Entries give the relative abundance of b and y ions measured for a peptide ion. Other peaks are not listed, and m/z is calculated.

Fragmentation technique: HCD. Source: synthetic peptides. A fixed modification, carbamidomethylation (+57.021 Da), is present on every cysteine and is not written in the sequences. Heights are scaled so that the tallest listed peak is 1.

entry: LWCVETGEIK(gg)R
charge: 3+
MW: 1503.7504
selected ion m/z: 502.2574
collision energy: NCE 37
# M/Z	I(rel)	Annotation
175.119	0.57	y1
265.674	0.05	y3++
300.171	0.55	b2
358.706	0.04	y5++
409.230	0.03	y6++
417.257	0.51	y2
460.201	0.37	b3
530.341	0.75	y3
559.270	0.10	b4
659.383	0.45	y4
716.405	1.00	y5
817.453	0.96	y6
946.495	0.93	y7
1045.564	0.26	y8
1205.594	0.09	y9
END

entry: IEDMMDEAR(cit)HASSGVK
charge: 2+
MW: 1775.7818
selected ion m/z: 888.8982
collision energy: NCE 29
# M/Z	I(rel)	Annotation
147.113	0.04	y1
243.134	0.15	b2
358.161	0.44	b3
390.235	0.10	y4
477.267	0.16	y5
489.201	0.09	b4
548.304	0.21	y6
620.242	0.04	b5
685.363	1.00	y7
710.321	0.10	y13++
735.269	0.05	b6
767.835	0.24	y14++
832.356	0.10	y15++
842.448	0.09	y8
913.485	0.11	y9
935.349	0.10	b8
1042.528	0.13	y10
1157.555	0.21	y11
1288.595	0.11	y12
END

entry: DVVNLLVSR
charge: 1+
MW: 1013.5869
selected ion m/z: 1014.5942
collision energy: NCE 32
# M/Z	I(rel)	Annotation
175.119	0.47	y1
215.103	0.12	b2
262.151	0.10	y2
314.171	0.16	b3
428.214	0.51	b4
474.303	0.08	y4
541.298	0.85	b5
587.388	0.10	y5
654.382	0.46	b6
753.451	0.09	b7
899.567	1.00	y8
END

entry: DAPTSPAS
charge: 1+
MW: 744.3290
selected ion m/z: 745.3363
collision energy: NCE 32
# M/Z	I(rel)	Annotation
177.087	0.04	y2
187.071	0.03	b2
274.140	1.00	y3
284.124	0.08	b3
361.172	0.34	y4
385.172	0.05	b4
472.204	0.11	b5
559.272	0.53	y6
END

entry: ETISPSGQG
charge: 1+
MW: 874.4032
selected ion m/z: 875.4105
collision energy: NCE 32
# M/Z	I(rel)	Annotation
204.098	0.05	y2
231.098	0.03	b2
261.119	0.08	y3
344.182	0.04	b3
348.151	0.06	y4
431.214	0.05	b4
445.204	1.00	y5
528.266	0.01	b5
532.236	0.35	y6
645.320	0.02	y7
672.320	0.01	b7
800.378	0.02	b8
END

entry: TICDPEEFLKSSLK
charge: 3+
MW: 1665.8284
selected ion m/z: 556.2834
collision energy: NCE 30
# M/Z	I(rel)	Annotation
147.113	0.07	y1
215.139	0.18	b2
260.197	0.02	y2
347.229	0.02	y3
375.170	0.02	b3
434.261	0.07	y4
540.800	0.01	y9++
562.356	0.08	y5
589.327	1.00	y10++
646.840	0.14	y11++
675.440	0.07	y6
726.856	0.72	y12++
783.398	0.05	y13++
822.508	0.09	y7
951.551	0.10	y8
1080.594	0.05	y9
1177.646	0.23	y10
1292.673	0.01	y11
END

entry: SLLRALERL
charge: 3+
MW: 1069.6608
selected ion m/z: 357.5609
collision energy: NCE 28
# M/Z	I(rel)	Annotation
132.102	0.05	y1
201.123	0.03	b2
288.203	0.02	y2
379.238	0.50	y6++
417.246	0.03	y3
435.780	1.00	y7++
492.322	0.18	y8++
530.330	0.02	y4
601.367	0.07	y5
END

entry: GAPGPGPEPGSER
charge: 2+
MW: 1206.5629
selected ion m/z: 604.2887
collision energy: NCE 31
# M/Z	I(rel)	Annotation
175.119	0.02	y1
283.140	0.02	b4
386.185	0.07	y7++
414.696	0.02	y8++
463.222	0.61	y9++
491.733	0.18	y10++
540.259	1.00	y11++
545.268	0.18	y5
575.778	0.02	y12++
674.310	0.01	y6
771.363	0.14	y7
828.385	0.10	y8
925.437	0.10	y9
982.459	0.12	y10
1079.512	0.02	y11
END

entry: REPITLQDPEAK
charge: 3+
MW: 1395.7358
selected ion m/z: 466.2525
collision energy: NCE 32
# M/Z	I(rel)	Annotation
147.113	0.08	y1
218.150	0.34	y2
222.626	0.07	y4++
286.151	0.26	b2
299.171	0.09	b5++
347.193	0.04	y3
383.204	0.25	b3
400.711	0.01	y7++
444.245	1.00	y4
496.288	0.51	b4
559.272	0.24	y5
597.336	0.64	b5
687.331	0.31	y6
710.420	0.15	b6
800.415	0.15	y7
838.478	0.01	b7
901.463	0.08	y8
953.505	0.02	b8
END